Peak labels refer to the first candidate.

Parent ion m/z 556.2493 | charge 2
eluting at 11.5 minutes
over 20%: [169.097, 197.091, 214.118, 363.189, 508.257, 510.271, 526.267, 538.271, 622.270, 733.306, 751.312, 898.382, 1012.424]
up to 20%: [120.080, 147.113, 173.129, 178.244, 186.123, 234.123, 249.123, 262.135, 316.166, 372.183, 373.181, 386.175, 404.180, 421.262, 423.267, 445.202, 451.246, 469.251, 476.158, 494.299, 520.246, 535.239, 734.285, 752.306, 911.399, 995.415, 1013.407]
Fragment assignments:
y1+ +K 147.113
y2+ +D 262.135
y3+ +T 363.189
y5+ +GD 535.239
y6+ +S 622.270
y7+ +E 751.312
y8+ +F 898.382
y9+ +N 1012.424
b2+ +VN 214.118
y7-H2O+ 733.306
y7-NH3+ 734.285
y9-NH3+ 995.415
b2-NH3+ 197.091
a2+ 186.123
F immonium 120.080
Proposed sequence: VNFESGDTDK
Conf.: 99%
Alternatives: none found
Elemental formula: C46H70N12O20
Monoisotopic mass: 1110.4829 Da
Precursor error: +1.0 ppm
Explained intensity: 53%
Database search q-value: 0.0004
Protein match: Uncharacterized protein (I4F81_010842, A0ACC3CDJ7)
Observed mass: 1110.484 Da

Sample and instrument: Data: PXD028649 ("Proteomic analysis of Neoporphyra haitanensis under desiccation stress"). The material is from Pyropia haitanensis. Conditions of this sample: material: thalli; treatment: desiccation to 5% relative water content. The digest was prepared with trypsin. MS instrument: Orbitrap Fusion Lumos | fragmentation: HCD.